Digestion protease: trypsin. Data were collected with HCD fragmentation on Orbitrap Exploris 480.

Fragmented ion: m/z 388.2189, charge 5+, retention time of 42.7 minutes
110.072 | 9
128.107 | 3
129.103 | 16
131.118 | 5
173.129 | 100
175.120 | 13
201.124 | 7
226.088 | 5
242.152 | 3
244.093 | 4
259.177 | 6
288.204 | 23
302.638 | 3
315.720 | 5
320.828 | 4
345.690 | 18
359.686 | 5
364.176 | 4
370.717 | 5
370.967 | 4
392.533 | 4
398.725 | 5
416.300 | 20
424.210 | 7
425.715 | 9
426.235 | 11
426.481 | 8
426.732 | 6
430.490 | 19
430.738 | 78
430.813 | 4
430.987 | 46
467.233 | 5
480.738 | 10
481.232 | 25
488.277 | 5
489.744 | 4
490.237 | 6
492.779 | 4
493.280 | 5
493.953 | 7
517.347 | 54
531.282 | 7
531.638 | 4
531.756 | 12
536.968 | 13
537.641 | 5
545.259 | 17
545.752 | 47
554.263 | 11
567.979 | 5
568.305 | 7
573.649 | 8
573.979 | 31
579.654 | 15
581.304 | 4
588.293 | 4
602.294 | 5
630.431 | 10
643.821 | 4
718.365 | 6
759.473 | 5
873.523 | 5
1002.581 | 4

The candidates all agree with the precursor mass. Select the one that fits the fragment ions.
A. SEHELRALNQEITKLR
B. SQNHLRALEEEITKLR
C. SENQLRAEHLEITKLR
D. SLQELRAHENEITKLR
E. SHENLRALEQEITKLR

Option D: SLQELRAHENEITKLR. Matched b and y ions: 8 for A, 8 for B, 8 for C, 13 for D and 8 for E.

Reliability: near certain, 99%
Peak identities: 110.07 = Imm-H; 173.13 = a2; 175.12 = y1; 201.12 = b2; 259.18 = y4²⁺; 288.20 = y2; 315.72 = y5²⁺; 416.30 = y3; 492.78 = y8-H2O²⁺; 493.95 = y12³⁺; 517.35 = y4; 536.97 = y13³⁺; 579.65 = y14³⁺; 630.43 = y5; 759.47 = y6; 873.52 = y7